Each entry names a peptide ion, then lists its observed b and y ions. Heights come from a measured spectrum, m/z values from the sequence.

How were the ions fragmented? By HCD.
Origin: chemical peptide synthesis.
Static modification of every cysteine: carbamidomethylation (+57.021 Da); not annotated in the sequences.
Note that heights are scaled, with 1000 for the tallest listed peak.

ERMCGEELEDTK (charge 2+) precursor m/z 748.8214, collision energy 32
147.11 310 <y(1)> | 248.16 1000 <y(2)> | 286.15 40 <b(2)> | 363.19 230 <y(3)> | 382.15 30 <b(6)(2+)> |
417.19 20 <b(3)> | 446.67 60 <b(7)(2+)> | 492.23 90 <y(4)> | 503.21 40 <b(8)(2+)> | 567.73 20 <b(9)(2+)> |
577.22 50 <b(4)> | 605.31 80 <y(5)> | 625.24 20 <b(10)(2+)> | 634.24 20 <b(5)> | 684.30 130 <y(11)(2+)> |
734.36 40 <y(6)> | 763.29 160 <b(6)> | 892.33 450 <b(7)> | 920.42 40 <y(8)> | 1005.41 230 <b(8)> |
1080.45 20 <y(9)> | 1134.46 260 <b(9)> | 1211.49 40 <y(10)> | 1249.48 980 <b(10)> | 1350.53 100 <b(11)> |
1367.59 20 <y(11)>

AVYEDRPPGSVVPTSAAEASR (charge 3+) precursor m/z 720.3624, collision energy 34
171.11 160 <b(2)> | 175.12 110 <y(1)> | 333.19 50 <y(3)> | 334.18 20 <b(3)> | 445.22 170 <y(9)(2+)> |
462.23 20 <y(4)> | 533.27 90 <y(5)> | 536.76 50 <b(10)(2+)> | 604.30 90 <y(6)> | 691.34 260 <y(7)> |
713.37 60 <y(15)(2+)> | 734.35 60 <b(6)> | 791.42 80 <y(16)(2+)> | 792.38 190 <y(8)> | 848.93 60 <y(17)(2+)> |
849.43 50 <b(17)(2+)> | 889.44 1000 <y(9)> | 913.46 100 <y(18)(2+)> | 913.95 40 <b(18)(2+)> | 988.51 80 <y(10)> |
994.99 390 <y(19)(2+)> | 1072.51 180 <b(10)> | 1171.57 230 <b(11)> | 1231.63 20 <y(13)> | 1270.64 160 <b(12)> |
1425.73 20 <y(15)>

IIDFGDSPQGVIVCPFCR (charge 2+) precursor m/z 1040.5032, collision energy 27
175.12 70 <y(1)> | 227.18 110 <b(2)> | 335.15 80 <y(2)> | 342.20 290 <b(3)> | 482.22 20 <y(3)> |
489.27 30 <b(4)> | 546.29 20 <b(5)> | 579.27 820 <y(4)> | 661.32 100 <b(6)> | 666.83 270 <y(11)(2+)> |
710.35 60 <y(12)(2+)> | 739.30 1000 <y(5)> | 748.35 190 <b(7)> | 796.37 20 <y(14)(2+)> | 838.37 550 <y(6)> |
869.91 110 <y(15)(2+)> | 927.42 30 <y(16)(2+)> | 951.45 890 <y(7)> | 973.46 60 <b(9)> | 1030.48 60 <b(10)> |
1050.52 130 <y(8)> | 1107.54 400 <y(9)> | 1129.55 180 <b(11)> | 1235.60 80 <y(10)> | 1242.64 90 <b(12)> |
1332.66 980 <y(11)> | 1341.70 40 <b(13)> | 1419.69 240 <y(12)> | 1501.74 30 <b(14)> | 1534.71 120 <y(13)> |
1591.74 220 <y(14)> | 1738.80 40 <y(15)> | 1853.83 50 <y(16)>

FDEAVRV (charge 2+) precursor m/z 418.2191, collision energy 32
263.10 250 <b(2)> | 274.19 140 <y(2)> | 373.26 150 <y(3)> | 392.15 30 <b(3)> | 444.29 420 <y(4)> |
573.34 940 <y(5)> | 688.36 1000 <y(6)>

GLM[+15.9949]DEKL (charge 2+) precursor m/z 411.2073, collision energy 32
132.10 220 <y(1)> | 171.11 560 <b(2)> | 260.20 720 <y(2)> | 318.15 90 <b(3)> | 326.15 50 <y(5)(2+)> |
382.70 100 <y(6)(2+)> | 389.24 370 <y(3)> | 504.27 340 <y(4)> | 651.30 1000 <y(5)>

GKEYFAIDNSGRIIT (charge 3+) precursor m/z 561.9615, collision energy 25
120.07 530 <y(1)> | 186.12 100 <b(2)> | 313.15 20 <b(5)(2+)> | 315.17 50 <b(3)> | 323.70 50 <y(6)(2+)> |
348.67 90 <b(6)(2+)> | 380.72 70 <y(7)(2+)> | 405.21 130 <b(7)(2+)> | 438.23 50 <y(8)(2+)> | 462.73 80 <b(8)(2+)> |
478.23 130 <b(4)> | 494.77 60 <y(9)(2+)> | 502.33 20 <y(4)> | 519.75 30 <b(9)(2+)> | 559.36 460 <y(5)> |
563.26 110 <b(10)(2+)> | 625.30 170 <b(5)> | 646.39 440 <y(6)> | 669.83 330 <b(12)(2+)> | 696.34 1000 <b(6)> |
726.37 950 <b(13)(2+)> | 760.43 380 <y(7)> | 782.91 550 <b(14)(2+)> | 809.42 270 <b(7)> | 875.46 490 <y(8)> |
924.45 170 <b(8)> | 988.54 30 <y(9)> | 1038.49 30 <b(9)>

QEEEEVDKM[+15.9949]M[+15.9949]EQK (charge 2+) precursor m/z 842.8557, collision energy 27
147.11 310 <y(1)> | 258.11 590 <b(2)> | 275.17 560 <y(2)> | 387.15 360 <b(3)> | 404.21 130 <y(3)> |
516.19 320 <b(4)> | 551.25 280 <y(4)> | 585.26 210 <y(9)(2+)> | 645.24 430 <b(5)> | 649.78 320 <y(10)(2+)> |
698.28 340 <y(5)> | 714.31 1000 <y(11)(2+)> | 744.30 280 <b(6)> | 826.38 1000 <y(6)> | 859.33 390 <b(7)> |
941.41 860 <y(7)> | 1040.48 640 <y(8)> | 1169.52 540 <y(9)> | 1281.50 130 <b(10)> | 1298.56 310 <y(10)> |
1410.54 270 <b(11)> | 1427.60 340 <y(11)>

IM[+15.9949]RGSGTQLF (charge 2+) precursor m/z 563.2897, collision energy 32
166.09 370 <y(1)> | 261.13 20 <b(2)> | 279.17 270 <y(2)> | 309.66 20 <b(6)(2+)> | 360.18 80 <b(7)(2+)> |
417.23 40 <b(3)> | 424.21 280 <b(8)(2+)> | 474.25 10 <b(4)> | 480.75 70 <b(9)(2+)> | 561.28 50 <b(5)> |
618.30 80 <b(6)> | 719.35 240 <b(7)> | 847.41 1000 <b(8)> | 865.45 40 <y(8)> | 960.49 140 <b(9)>

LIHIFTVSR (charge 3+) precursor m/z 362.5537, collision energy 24
175.12 140 <y(1)> | 181.11 50 <y(3)(2+)> | 227.18 40 <b(2)> | 231.64 30 <y(4)(2+)> | 262.15 1000 <y(2)> |
305.17 20 <y(5)(2+)> | 312.70 10 <b(5)(2+)> | 361.22 940 <y(3)> | 363.22 30 <b(6)(2+)> | 364.23 880 <b(3)> |
430.24 460 <y(7)(2+)> | 462.27 840 <y(4)> | 477.32 300 <b(4)> | 486.78 330 <y(8)(2+)> | 609.34 430 <y(5)> |
624.39 160 <b(5)> | 722.42 420 <y(6)> | 725.43 90 <b(6)>

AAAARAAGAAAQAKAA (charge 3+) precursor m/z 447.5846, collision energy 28
143.08 360 <b(2)> | 161.09 80 <y(2)> | 214.12 50 <b(3)> | 285.16 20 <b(4)> | 315.68 20 <y(7)(2+)> |
320.68 50 <b(8)(2+)> | 356.20 20 <b(9)(2+)> | 427.24 20 <b(11)(2+)> | 528.80 30 <y(12)(2+)> | 564.32 160 <y(13)(2+)> |
590.83 140 <b(14)(2+)> | 599.84 1000 <y(14)(2+)> | 626.35 60 <b(15)(2+)> | 630.36 70 <y(7)> | 635.35 260 <y(15)(2+)> |
640.35 180 <b(8)> | 701.39 20 <y(8)> | 711.39 130 <b(9)>

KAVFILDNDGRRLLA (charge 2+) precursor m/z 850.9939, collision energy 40
200.14 614 <b(2)> | 203.14 68 <y(2)> | 299.21 1000 <b(3)> | 446.28 932 <b(4)> | 457.76 977 <y(8)(2+)> |
472.32 637 <y(4)> | 515.28 68 <y(9)(2+)> | 559.36 477 <b(5)> | 571.82 91 <y(10)(2+)> | 628.43 91 <y(5)> |
672.44 91 <b(6)> | 685.45 1000 <y(6)> | 693.39 182 <b(12)(2+)> | 701.89 159 <y(12)(2+)> | 749.93 68 <b(13)(2+)> |
751.43 205 <y(13)(2+)> | 786.95 114 <y(14)(2+)> | 787.47 296 <b(7)> | 800.47 45 <y(7)> | 806.47 91 <b(14)(2+)> |
914.52 159 <y(8)> | 1016.54 91 <b(9)> | 1029.54 45 <y(9)> | 1142.63 45 <y(10)> | 1255.71 45 <y(11)> |
1385.76 227 <b(12)>

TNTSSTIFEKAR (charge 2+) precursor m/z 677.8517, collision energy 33
175.12 170 <y(1)> | 216.10 1000 <b(2)> | 246.16 140 <y(2)> | 317.15 250 <b(3)> | 374.25 240 <y(3)> |
382.23 10 <y(6)(2+)> | 404.18 40 <b(4)> | 432.75 40 <y(7)(2+)> | 476.27 90 <y(8)(2+)> | 503.29 190 <y(4)> |
519.78 130 <y(9)(2+)> | 570.31 290 <y(10)(2+)> | 627.33 110 <y(11)(2+)> | 650.36 860 <y(5)> | 705.34 10 <b(7)> |
763.45 450 <y(6)> | 864.49 520 <y(7)> | 951.53 780 <y(8)> | 1038.56 850 <y(9)> | 1139.61 770 <y(10)> |
1180.58 10 <b(11)> | 1253.65 10 <y(11)>

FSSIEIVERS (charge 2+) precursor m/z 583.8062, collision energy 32
235.11 170 <b(2)> | 262.15 100 <y(2)> | 322.14 60 <b(3)> | 391.19 140 <y(3)> | 435.22 10 <b(4)> |
490.26 390 <y(4)> | 564.27 20 <b(5)> | 603.35 560 <y(5)> | 732.39 1000 <y(6)> | 845.47 290 <y(7)> |
932.50 630 <y(8)> | 1019.54 310 <y(9)>